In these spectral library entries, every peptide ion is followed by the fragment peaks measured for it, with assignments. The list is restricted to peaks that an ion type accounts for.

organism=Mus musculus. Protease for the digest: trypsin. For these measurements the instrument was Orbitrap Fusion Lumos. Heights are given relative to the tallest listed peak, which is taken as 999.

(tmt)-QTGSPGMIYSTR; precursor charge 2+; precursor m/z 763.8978
m/z: 136.076 Int.: 156 Y immonium
m/z: 158.093 Int.: 102 y1-NH3
m/z: 175.119 Int.: 263 y1
m/z: 230.171 Int.: 999 whole tag
m/z: 259.140 Int.: 73 y2-NH3
m/z: 286.123 Int.: 104 int(PGM)
m/z: 330.235 Int.: 222 a1
m/z: 346.173 Int.: 47 y3-NH3
m/z: 358.230 Int.: 223 b1
m/z: 575.335 Int.: 83 a4
m/z: 603.331 Int.: 170 b4
m/z: 757.404 Int.: 215 b6
m/z: 888.446 Int.: 187 b7
m/z: 924.463 Int.: 119 y8
m/z: 1068.516 Int.: 74 y10
m/z: 1169.561 Int.: 148 y11
Confidence: 0.99

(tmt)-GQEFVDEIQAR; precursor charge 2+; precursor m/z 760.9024
m/z: 120.081 Int.: 298 F immonium
m/z: 158.093 Int.: 265 y1-NH3
m/z: 175.119 Int.: 973 y1
m/z: 229.130 Int.: 86 y2-NH3
m/z: 230.170 Int.: 999 whole tag
m/z: 242.150 Int.: 123 int(IQ)
m/z: 245.077 Int.: 151 int(DE)
m/z: 246.156 Int.: 149 y2
m/z: 258.109 Int.: 69 int(QE)
m/z: 259.197 Int.: 63 a1
m/z: 287.192 Int.: 207 b1
m/z: 344.146 Int.: 66 int(VDE)
m/z: 357.188 Int.: 84 y3-NH3
m/z: 362.172 Int.: 70 int(FVD)
m/z: 374.216 Int.: 64 y3
m/z: 387.255 Int.: 120 a2
m/z: 415.251 Int.: 246 b2
m/z: 487.299 Int.: 386 y4
m/z: 516.298 Int.: 177 a3
m/z: 544.293 Int.: 625 b3
m/z: 598.332 Int.: 65 y5-H2O
m/z: 616.342 Int.: 856 y5
m/z: 663.367 Int.: 183 a4
m/z: 691.362 Int.: 458 b4
m/z: 731.368 Int.: 92 y6
m/z: 790.430 Int.: 206 b5
m/z: 830.438 Int.: 75 y7
m/z: 905.457 Int.: 824 b6
m/z: 977.504 Int.: 198 y8
m/z: 1006.504 Int.: 159 a7
m/z: 1034.499 Int.: 576 b7
m/z: 1088.538 Int.: 66 y9-H2O
m/z: 1106.547 Int.: 90 y9
m/z: 1147.587 Int.: 73 b8
Confidence: 0.99